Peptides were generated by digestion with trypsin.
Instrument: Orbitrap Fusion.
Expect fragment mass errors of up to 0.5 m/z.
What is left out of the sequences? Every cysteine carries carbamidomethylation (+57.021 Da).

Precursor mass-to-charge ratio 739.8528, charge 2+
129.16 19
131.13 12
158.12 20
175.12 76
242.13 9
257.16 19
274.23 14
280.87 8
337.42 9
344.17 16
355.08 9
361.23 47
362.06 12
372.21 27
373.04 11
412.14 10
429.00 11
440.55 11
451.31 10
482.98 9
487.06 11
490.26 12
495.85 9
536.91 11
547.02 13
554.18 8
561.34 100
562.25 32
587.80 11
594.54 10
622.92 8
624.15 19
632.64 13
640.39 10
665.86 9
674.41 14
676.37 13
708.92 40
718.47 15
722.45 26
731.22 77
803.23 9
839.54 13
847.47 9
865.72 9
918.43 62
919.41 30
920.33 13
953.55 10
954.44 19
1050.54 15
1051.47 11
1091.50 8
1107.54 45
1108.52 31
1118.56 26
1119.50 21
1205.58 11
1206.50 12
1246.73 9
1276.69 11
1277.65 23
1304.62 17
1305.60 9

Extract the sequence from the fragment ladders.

Neutral precursor mass: 1477.691 Da, from m/z 739.8528 at charge 2+.

y-ion ladder, read starting at the C-terminus, from H2O plus a proton (19.018):
y1 175.12: +156.10 = R
y2 274.23: +99.11 = V
y3 361.23: +87.00 = S
y4 490.26: +129.03 = E
y5 561.34: +71.08 = A
y6 676.37: +115.03 = D
y7 839.54: +163.17 = Y
y8 953.55: +114.01 = N
y9 1050.54: +96.99 = P
y10 1107.54: +57.00 = G
From: last y ion; to: whole peptide (MH+); difference: 371.16 = an unresolved gap

The b ions, taken from the N-terminus, build up from a proton (1.007):
b? 372.21: +371.20 = an unresolved gap
b? 640.39: +268.18 = a gap that may be H + M (this step gives no order)
b? 918.43: +278.04 = a gap that may be D + Y, or F + M, or M + M(+15.99) (this step gives no order)
b? 1118.56: +200.13 = a gap that may be A + E, or L/I + S, or T + V (this step gives no order)
b? 1205.58: +87.02 = S
b? 1304.62: +99.04 = V
(MH+ - H2O) less the final b ion: 156.07 = R

That gives {371.20}GPNYDAESVR; these steps do not settle the rest.

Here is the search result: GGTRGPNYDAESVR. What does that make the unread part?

GGTR accounts for the 371.20 gap (calc. 371.192).
Peptide mass: 1477.691 Da (calculated).

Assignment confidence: 0.99
Explained peaks:
- y1, 175.12
- y2, 274.23
- y3, 361.23
- y4, 490.26
- y5, 561.34
- y6, 676.37
- y7, 839.54
- y8, 953.55
- y9, 1050.54
- y10, 1107.54
- b4, 372.21
- b7, 640.39
- b9, 918.43
- b11, 1118.56
- b12, 1205.58
- b13, 1304.62
- y1-NH3, 158.12
- y2-NH3, 257.16
- b5-NH3, 412.14
- a4 or y3-NH3, 344.17
- p-H2O²⁺, 731.22
- y3 M+1, 362.06
- y5 M+1, 562.25
- b9 M+1, 919.41
- y9 M+1, 1051.47
- y10 M+1, 1108.52
- b11 M+1, 1119.50
- b13 M+1, 1305.60